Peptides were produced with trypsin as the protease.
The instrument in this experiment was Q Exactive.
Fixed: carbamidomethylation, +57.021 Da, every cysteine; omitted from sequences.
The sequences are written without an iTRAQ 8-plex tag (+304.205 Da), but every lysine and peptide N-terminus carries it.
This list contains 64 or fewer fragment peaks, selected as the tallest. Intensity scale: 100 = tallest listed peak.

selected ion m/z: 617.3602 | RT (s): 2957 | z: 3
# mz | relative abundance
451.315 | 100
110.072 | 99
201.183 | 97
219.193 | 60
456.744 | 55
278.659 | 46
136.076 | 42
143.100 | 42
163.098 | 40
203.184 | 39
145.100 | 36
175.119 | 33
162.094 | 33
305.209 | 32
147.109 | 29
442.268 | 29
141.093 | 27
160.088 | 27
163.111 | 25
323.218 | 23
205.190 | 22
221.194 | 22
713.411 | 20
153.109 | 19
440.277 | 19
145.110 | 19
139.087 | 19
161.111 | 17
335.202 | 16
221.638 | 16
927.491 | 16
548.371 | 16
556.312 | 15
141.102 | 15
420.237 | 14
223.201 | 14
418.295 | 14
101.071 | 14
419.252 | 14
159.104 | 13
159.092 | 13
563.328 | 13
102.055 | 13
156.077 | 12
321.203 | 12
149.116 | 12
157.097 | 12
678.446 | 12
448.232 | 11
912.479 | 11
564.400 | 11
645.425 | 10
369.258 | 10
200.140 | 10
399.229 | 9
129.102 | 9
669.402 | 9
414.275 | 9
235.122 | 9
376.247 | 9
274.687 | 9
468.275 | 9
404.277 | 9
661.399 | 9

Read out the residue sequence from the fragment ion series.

Charge 3+ and m/z 617.3602 put the neutral mass of the precursor at 1849.059 Da.

y series, C-terminal end first, starting from the mass of water plus a proton (19.018):
y1 451.315: +432.297 = K(+304.21)
y2 564.400: +113.085 = L/I
y3 678.446: +114.046 = N
Delta mass, final y ion to intact peptide (MH+): 1171.62 = a gap, left open

b fragments, read from the N-terminus, starting with one proton (1.007):
b1 442.268: +441.261 = H with the terminal +304.21
b2 556.312: +114.044 = N
b3 669.402: +113.090 = L/I
b5 912.479: +243.077 = maybe D + Q, or E + N; order not shown

The complement of y 678.446 lies 260.15 from b 912.479: maybe F + L/I; order not shown

Together the steps give HNL<gap 243.077><gap 260.15>NLK, with each open stretch written as its mass. L = Leu or Ile.

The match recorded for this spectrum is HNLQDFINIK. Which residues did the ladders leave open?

The gap of 243.077 is QD, calculated 243.086.
The gap of 260.15 is FI, calculated 260.152.
The whole peptide comes to 1849.067 Da, against 1849.059 measured.

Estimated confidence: secure, 99%
Assigned peaks: imm Q 101.071, imm H 110.072, b_1++ 221.638, b_2++ 278.659, cleaved tag 305.209, b_3++ 335.202, b_4++ 399.229, a_1 414.275, b_1 442.268, b_5-NH3++ 448.232, y_1 451.315, b_5++ 456.744, b_2 556.312, y_2 564.400, b_3 669.402, y_3 678.446, b_5 912.479